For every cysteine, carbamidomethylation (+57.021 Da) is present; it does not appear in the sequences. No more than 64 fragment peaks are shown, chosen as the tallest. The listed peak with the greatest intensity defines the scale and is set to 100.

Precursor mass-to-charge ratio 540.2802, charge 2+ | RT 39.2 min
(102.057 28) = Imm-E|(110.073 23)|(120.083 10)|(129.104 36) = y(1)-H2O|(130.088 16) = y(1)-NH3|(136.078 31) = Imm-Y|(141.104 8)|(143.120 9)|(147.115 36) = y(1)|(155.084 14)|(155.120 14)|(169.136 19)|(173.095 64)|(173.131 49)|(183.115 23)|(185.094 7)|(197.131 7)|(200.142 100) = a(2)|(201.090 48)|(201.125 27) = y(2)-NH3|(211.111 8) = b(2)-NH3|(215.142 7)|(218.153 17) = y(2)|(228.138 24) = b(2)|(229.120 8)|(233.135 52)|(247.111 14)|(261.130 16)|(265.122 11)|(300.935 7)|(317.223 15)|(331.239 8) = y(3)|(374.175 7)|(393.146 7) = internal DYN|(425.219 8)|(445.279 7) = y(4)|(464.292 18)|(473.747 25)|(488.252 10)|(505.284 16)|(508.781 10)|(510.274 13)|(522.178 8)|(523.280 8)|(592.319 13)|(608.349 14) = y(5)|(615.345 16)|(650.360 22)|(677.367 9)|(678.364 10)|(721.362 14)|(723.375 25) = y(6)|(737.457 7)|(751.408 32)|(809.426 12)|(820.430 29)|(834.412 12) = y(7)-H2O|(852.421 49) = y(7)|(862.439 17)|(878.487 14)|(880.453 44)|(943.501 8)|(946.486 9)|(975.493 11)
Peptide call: NLEDYNIAK (almost certain)
Modified residues: none
Formula: C47H74N12O17
Precursor error: +15.1 ppm
Bond coverage: 7 of 8
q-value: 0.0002
Source protein: NAD(P)H-binding protein (RAK27_14180, A0AAW9K5F4)
Residues: 122-130
Taxon: Carnobacterium maltaromaticum
Measured neutral mass: 1078.546 Da
Further peaks fit a co-eluting peptide: AEETGEFGLK (2+, m/z 540.77): b(2) 201.090, y(3) 317.223, y(4) 464.292, y(6) 650.360, y(7) 751.408, y(8) 880.453

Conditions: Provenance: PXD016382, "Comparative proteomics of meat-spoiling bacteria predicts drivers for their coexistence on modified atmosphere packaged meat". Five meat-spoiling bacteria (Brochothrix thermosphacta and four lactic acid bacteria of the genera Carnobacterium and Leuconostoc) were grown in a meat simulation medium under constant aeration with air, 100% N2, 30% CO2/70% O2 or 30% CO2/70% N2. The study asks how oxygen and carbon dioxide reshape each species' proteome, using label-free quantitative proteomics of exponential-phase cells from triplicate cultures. The sample: material: bacterial cells; medium: meat simulation medium; time: exponential growth phase. For digestion, trypsin was used. Fragmentation: HCD; instrument: Q Exactive HF-X.